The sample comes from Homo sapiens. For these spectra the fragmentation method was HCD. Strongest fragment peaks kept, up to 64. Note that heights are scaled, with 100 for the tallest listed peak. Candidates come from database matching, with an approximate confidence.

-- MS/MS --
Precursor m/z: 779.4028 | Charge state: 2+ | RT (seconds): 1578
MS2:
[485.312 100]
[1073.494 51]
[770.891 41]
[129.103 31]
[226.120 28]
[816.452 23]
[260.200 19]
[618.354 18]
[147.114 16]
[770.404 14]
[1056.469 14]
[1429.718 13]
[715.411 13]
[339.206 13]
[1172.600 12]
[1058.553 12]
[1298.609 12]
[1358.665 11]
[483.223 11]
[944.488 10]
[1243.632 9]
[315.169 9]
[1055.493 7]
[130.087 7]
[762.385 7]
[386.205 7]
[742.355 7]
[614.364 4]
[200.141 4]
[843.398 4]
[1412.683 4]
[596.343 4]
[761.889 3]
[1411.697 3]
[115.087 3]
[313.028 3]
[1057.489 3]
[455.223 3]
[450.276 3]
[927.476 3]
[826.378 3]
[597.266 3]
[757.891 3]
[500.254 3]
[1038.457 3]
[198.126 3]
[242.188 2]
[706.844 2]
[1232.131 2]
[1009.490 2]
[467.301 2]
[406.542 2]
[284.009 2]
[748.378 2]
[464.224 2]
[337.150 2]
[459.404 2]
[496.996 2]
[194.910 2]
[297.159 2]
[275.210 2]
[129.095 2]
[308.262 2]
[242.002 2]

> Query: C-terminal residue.
K = lysine.

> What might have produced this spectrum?
KADANNQTTEPQLK
Confidence in the match: almost certain

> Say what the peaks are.
y4: 485.312
b10: 1073.494
prec-NH3²⁺: 770.891
y1-H2O: 129.103
PQ internal: 226.120
y7: 816.452
y2: 260.200
y1: 147.114
prec-H2O²⁺: 770.404
b10-NH3: 1056.469
y13: 1429.718
y6: 715.411
PQL internal: 339.206
y10: 1172.600
y9: 1058.553
b12: 1298.609
y12: 1358.665
b5-NH3: 483.223
y11: 1243.632
b3: 315.169
b10-H2O: 1055.493
y1-NH3: 130.087
b4: 386.205
b7: 742.355
y5: 614.364
b2: 200.141
b8: 843.398
y13-NH3: 1412.683
y5-H2O: 596.343
b13: 1411.697
y8-NH3: 927.476
b8-NH3: 826.378
b6-NH3: 597.266
b5: 500.254
PQ-CO internal: 198.126
y2-H2O: 242.188
y13-NH3²⁺: 706.844
y4-H2O: 467.301
b3-H2O: 297.159

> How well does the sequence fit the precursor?
Theoretical m/z 779.3970; mass error +7.4 ppm.

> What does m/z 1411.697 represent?
You are looking at b13 at m/z 1411.697, which corresponds to the first 13 residues (KADANNQTTEPQL), charge 1+.

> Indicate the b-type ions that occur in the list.
b2, b3, b4, b5, b7, b8, b10, b12 and b13.